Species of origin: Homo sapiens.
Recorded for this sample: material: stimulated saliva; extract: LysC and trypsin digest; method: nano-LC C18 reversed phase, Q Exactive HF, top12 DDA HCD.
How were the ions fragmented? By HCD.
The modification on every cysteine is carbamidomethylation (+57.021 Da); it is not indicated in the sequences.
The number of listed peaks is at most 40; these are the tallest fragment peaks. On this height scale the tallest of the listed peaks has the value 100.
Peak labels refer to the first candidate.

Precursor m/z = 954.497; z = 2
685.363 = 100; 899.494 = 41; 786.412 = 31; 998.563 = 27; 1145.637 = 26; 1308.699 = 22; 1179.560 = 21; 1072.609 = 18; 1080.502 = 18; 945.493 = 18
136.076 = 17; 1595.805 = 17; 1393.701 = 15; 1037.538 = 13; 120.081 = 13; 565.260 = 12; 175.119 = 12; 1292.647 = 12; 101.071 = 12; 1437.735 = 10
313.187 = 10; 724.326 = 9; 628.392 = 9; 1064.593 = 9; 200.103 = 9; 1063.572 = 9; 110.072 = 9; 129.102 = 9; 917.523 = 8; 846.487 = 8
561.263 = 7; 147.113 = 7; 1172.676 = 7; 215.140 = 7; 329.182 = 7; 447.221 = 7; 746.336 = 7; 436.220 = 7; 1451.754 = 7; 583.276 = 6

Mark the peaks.
175.119 -> y1+ +R, 685.363 -> y7+, 786.412 -> y8+ +T, 899.494 -> y9+ +L, 998.563 -> y10+ +V, 1145.637 -> y11+ +F, 1308.699 -> y12+ +Y, 1437.735 -> y13+ +E, 1595.805 -> y15+ +GT, 200.103 -> b2+ +QA, 313.187 -> b3+ +L, 583.276 -> b6-NH3+, 746.336 -> b7-NH3+, 101.071 -> a1+, 945.493 -> precursor-H2O++, 215.140 -> internal LT, 120.081 -> imm. F, 136.076 -> imm. Y

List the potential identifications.
QALGTEYFVLTPPGTSAR (confidence 99%)

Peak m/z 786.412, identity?
Ion: y8+. m/z: 786.412. Corresponds to the last 8 residues (TPPGTSAR), charge 1+.

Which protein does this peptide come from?
IgGFc-binding protein (FCGBP, Q9Y6R7), residues 137 to 154.

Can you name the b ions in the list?
b2 and b3.

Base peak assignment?
m/z: 685.363 | Ion: y7+ | Description: the last 7 residues (PPGTSAR), charge 1+